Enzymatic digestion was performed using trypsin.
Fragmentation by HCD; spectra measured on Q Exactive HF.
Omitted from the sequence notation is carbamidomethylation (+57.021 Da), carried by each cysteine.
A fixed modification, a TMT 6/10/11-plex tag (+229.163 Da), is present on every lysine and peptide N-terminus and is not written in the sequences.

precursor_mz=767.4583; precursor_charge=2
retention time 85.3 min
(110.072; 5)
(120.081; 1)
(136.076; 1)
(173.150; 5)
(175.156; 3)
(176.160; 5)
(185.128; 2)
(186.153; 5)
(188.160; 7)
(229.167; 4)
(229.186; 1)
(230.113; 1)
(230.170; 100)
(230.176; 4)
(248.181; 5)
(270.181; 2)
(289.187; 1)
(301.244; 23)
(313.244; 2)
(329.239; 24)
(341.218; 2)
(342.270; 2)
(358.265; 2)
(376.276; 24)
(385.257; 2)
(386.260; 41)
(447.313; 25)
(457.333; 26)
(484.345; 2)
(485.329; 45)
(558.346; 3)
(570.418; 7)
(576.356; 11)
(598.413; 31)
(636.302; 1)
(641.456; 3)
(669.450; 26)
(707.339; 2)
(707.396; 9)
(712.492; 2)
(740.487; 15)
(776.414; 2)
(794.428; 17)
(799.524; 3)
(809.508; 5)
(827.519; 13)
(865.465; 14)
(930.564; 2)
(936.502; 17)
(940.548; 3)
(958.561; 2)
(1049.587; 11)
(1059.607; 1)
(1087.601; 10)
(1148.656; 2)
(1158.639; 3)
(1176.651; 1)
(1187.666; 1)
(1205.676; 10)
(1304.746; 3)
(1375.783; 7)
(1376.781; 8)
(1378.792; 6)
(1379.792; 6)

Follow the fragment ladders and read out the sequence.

Precursor at m/z 767.4583 and 2+, hence neutral mass 1532.902 Da.

y series, reading in from the C-terminus, initial value water plus a proton (19.018):
y1 376.276: +357.258 = K(+229.16)
y2 447.313: +71.037 = A
y3 576.356: +129.043 = E
y4 707.396: +131.040 = M
y5 794.428: +87.032 = S
y6 865.465: +71.037 = A
y7 936.502: +71.037 = A
y8 1049.587: +113.085 = L/I
y9 1148.656: +99.069 = V
y10 1205.676: +57.020 = G
Delta (MH+ - last y): 328.23 = V with the terminal +229.16

With a proton (1.007) as the starting point, the b ladder from the N-terminus reads:
b1 329.239: +328.232 = V with the terminal +229.16
b2 386.260: +57.021 = G
b3 485.329: +99.069 = V
b4 598.413: +113.084 = L/I
b5 669.450: +71.037 = A
b6 740.487: +71.037 = A
b7 827.519: +87.032 = S
b8 958.561: +131.042 = M
b9 1087.601: +129.040 = E
b10 1158.639: +71.038 = A
Difference between MH+ less water and the last b ion: 357.26 = K(+229.16)

VGVLAASMEAK is the matched peptide, and its calculated mass is 1532.900 Da. The steps do not tell L from I, so the letters chosen there are not shown by the ladders.

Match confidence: 99%
Fragment annotation: internal LA = 185.128 | internal AAS = 230.113 | intact tag = 230.170 | internal GVL = 270.181 | a1 = 301.244 | b1 = 329.239 | internal GVLA = 341.218 | a2 = 358.265 | y1 = 376.276 | b2 = 386.260 | y2 = 447.313 | a3 = 457.333 | b3 = 485.329 | y3-18 = 558.346 | a4 = 570.418 | y3 = 576.356 | b4 = 598.413 | a5 = 641.456 | b5 = 669.450 | y4 = 707.396 | a6 = 712.492 | b6 = 740.487 | y5-18 = 776.414 | y5 = 794.428 | a7 = 799.524 | b7-18 = 809.508 | b7 = 827.519 | y6 = 865.465 | a8 = 930.564 | y7 = 936.502 | b8-18 = 940.548 | b8 = 958.561 | y8 = 1049.587 | a9 = 1059.607 | b9 = 1087.601 | y9 = 1148.656 | b10 = 1158.639 | y10-18 = 1187.666 | y10 = 1205.676